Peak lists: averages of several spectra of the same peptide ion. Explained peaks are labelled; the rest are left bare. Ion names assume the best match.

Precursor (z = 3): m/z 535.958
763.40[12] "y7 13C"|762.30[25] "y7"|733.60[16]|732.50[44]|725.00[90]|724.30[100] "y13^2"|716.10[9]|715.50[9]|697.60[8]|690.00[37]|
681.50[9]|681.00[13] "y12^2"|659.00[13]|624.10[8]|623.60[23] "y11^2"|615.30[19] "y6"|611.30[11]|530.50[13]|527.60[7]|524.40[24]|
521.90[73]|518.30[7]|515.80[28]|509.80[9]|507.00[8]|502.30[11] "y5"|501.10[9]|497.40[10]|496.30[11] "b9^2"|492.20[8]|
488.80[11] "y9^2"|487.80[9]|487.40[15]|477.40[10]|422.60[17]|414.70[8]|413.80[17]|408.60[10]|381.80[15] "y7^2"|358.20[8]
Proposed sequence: SASDIRDVFINAGIK
Certainty: confident, 99%
Modifications: none; Matched intensity: 31%

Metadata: Organism: Escherichia coli. The spectra were recorded with CID fragmentation. Fragments were measured at unit resolution, so match them within 0.5 m/z.